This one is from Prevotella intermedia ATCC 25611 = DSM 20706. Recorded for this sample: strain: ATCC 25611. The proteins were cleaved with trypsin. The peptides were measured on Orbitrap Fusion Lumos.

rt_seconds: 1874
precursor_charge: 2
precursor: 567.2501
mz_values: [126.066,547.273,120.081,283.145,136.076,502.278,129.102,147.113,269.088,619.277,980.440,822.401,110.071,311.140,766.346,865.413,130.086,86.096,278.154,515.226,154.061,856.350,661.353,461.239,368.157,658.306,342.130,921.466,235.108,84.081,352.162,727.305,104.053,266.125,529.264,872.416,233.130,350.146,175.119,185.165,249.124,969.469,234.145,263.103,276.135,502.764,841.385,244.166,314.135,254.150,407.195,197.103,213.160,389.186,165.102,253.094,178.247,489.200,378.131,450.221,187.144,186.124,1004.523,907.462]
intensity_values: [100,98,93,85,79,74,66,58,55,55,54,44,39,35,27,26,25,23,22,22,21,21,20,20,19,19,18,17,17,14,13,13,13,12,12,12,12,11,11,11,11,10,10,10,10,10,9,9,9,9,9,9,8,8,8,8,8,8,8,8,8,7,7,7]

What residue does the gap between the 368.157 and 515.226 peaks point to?
Spacing 147.069 -> phenylalanine (F), residue mass 147.068.

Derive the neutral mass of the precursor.
That works out to 1132.486 Da: (m/z − 1.00728) × 2.

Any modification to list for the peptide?
Yes, record oxidation on H1.

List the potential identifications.
H[+15.9949]DVFPDEMK
Chance of being right: 0.90

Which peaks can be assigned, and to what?
147.113 y1+, 278.154 y2+, 407.195 y3+, 619.277 y5+, 766.346 y6+, 865.413 y7+, 980.440 y8+, 269.088 b2+, 368.157 b3+, 515.226 b4+, 727.305 b6+, 856.350 b7+, 129.102 y1-H2O+, 130.086 y1-NH3+, 389.186 y3-H2O+, 350.146 b3-H2O+, 126.066 a1+, 342.130 internal PDE, 489.200 internal FPDE, 84.081 Imm-K-NH3, 104.053 Imm-M, 110.071 Imm-H, 120.081 Imm-F